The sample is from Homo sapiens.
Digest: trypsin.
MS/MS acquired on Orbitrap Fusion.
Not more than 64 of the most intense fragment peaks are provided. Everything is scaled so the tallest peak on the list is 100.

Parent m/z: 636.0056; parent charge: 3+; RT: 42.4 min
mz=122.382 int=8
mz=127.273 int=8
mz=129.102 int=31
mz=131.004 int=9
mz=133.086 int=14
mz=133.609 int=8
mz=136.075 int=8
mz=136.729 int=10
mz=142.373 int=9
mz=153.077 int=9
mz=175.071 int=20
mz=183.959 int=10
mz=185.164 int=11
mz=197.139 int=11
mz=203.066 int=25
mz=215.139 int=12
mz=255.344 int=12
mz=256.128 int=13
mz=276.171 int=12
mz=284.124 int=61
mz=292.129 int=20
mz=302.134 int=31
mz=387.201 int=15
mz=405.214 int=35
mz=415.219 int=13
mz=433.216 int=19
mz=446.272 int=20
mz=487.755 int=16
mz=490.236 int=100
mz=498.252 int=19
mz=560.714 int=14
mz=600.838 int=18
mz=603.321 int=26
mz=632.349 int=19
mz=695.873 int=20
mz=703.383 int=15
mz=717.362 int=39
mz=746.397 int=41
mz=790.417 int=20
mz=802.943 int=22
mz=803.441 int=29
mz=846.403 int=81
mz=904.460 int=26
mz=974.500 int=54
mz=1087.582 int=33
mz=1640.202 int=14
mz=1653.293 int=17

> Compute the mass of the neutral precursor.
It is 1904.995 Da, since (m/z − 1.00728) × 3 gives that value.

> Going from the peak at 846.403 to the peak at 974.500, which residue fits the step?
The residue mass of lysine (K) is 128.095, which matches the gap of 128.097.

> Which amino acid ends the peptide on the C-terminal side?
Residue: arginine (R).

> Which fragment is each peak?
m/z 490.236: y5
m/z 846.403: y8
m/z 284.124: b3-H2O
m/z 974.500: y9
m/z 746.397: y13++
m/z 717.362: y7
m/z 405.214: int LTW(kyn)
m/z 1087.582: y10
m/z 302.134: b3
m/z 803.441: y14++ 13C
m/z 603.321: y6
m/z 203.066: b2
m/z 802.943: y14++
m/z 175.071: a2
m/z 292.129: int TW(kyn)
m/z 695.873: y12++
m/z 433.216: y4
m/z 498.252: b5-H2O
m/z 600.838: y11++
m/z 487.755: y9++
m/z 387.201: int LTW(kyn)-H2O
m/z 415.219: b4
m/z 215.139: int LT

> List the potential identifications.
DSVLTW(kyn)LLKENLGGNSR
Probability: 90%

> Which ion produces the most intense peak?
The ion at m/z 490.236 is y5, corresponding to the last 5 residues (GGNSR), charge 1+.

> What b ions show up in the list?
b2, b3 and b4.

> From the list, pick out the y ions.
y4, y5, y6, y7, y8, y9, y10, y11, y12, y13 and y14.